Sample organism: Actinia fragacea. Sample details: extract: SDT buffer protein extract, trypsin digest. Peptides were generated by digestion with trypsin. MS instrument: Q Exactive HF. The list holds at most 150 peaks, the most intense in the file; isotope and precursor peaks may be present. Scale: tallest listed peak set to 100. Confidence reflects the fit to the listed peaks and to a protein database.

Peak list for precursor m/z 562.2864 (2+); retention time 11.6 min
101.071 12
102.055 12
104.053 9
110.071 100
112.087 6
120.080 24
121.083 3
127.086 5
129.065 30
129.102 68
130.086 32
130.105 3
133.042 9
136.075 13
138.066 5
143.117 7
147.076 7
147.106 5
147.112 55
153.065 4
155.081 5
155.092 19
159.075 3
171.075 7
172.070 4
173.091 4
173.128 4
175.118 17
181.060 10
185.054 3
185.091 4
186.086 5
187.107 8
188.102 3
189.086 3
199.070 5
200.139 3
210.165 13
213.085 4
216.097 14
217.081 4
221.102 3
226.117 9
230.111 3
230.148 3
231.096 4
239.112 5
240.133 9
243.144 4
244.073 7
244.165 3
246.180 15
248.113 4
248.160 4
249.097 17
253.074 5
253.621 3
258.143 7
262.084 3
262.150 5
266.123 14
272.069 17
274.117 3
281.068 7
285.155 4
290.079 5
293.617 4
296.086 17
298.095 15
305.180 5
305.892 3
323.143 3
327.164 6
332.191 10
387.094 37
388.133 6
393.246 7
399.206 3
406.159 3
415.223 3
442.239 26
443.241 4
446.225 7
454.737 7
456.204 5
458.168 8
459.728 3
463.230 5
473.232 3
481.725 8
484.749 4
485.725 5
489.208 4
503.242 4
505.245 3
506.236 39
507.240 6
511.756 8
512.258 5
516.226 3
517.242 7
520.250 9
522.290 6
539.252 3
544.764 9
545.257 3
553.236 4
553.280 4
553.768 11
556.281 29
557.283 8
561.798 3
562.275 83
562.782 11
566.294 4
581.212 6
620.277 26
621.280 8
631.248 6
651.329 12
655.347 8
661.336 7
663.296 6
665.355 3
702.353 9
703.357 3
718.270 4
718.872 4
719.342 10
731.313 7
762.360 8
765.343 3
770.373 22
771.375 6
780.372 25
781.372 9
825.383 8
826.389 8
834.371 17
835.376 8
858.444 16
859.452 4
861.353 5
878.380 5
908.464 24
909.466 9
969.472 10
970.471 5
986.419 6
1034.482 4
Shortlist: {"TNKEEEFVK": "99%"}
PTMs: none
Chemical formula: C49H78N12O18
Calculated monoisotopic mass: 1122.5557 Da
Bond coverage: 8 of 8
From protein: Glyoxalase 3-like (LOC116288450, A0A6P8HEU5)
Position in protein: 164-172
Observed mass: 1122.558 Da
Stretches of unproven order: none
Fragment assignments:
147.11: y1
246.18: y2
393.25: y3
522.29: y4
651.33: y5
780.37: y6
908.46: y7
454.74: y7(2+)
511.76: y8(2+)
216.10: b2
473.23: b4
731.31: b6
878.38: b7
129.10: y1-18
130.09: y1-17
762.36: y6-18
446.23: y7-17(2+)
503.24: y8-17(2+)
199.07: b2-17
327.16: b3-17
456.20: b4-17
861.35: b7-17
188.10: a2
553.28: p-18(2+)
553.77: p-17(2+)
388.13: internal-EEE
406.16: internal-EEF
516.23: internal-KEEE
102.06: E immonium
120.08: F immonium
121.08: F immonium iso1
130.11: y1-18 iso1
512.26: y8(2+) iso1
781.37: y6 iso1
909.47: y7 iso1